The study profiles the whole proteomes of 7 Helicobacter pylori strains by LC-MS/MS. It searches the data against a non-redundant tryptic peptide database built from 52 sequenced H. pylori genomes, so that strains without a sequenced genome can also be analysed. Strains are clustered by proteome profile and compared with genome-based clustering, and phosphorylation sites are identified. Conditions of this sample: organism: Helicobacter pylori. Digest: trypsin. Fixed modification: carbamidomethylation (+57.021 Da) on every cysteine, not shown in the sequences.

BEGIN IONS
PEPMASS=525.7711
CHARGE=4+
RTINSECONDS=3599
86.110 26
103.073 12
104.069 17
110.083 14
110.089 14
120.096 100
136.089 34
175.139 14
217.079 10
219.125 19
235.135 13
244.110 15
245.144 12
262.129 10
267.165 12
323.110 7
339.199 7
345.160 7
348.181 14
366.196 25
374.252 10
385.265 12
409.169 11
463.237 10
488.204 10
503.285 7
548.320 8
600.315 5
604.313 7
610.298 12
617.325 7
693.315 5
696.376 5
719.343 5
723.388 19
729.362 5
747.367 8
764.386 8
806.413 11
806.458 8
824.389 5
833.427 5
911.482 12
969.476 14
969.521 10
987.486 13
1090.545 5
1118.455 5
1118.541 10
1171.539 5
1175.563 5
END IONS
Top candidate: DLHPFLTYMAFFNENLK
P(correct): 99%
Also possible: n/a
Modifications: none
Chemical formula: C100H142N22O26S
Theoretical neutral mass: 2099.0186 Da
Intensity explained: 26%
Cleavages seen: 10 of 16
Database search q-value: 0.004
Neutral mass: 2099.055 Da
Annotation:
- b3-H2O, 348.181
- y3, 374.252
- b4, 463.237
- y4, 503.285
- y5-NH3, 600.315
- b5, 610.298
- y5, 617.325
- b6, 723.388
- y6-NH3, 747.367
- y6, 764.386
- b7-H2O, 806.413
- y7, 911.482
- b8-H2O, 969.476
- b8, 987.486
- a9, 1090.545
- b9, 1118.541
- b10-H2O, 1171.539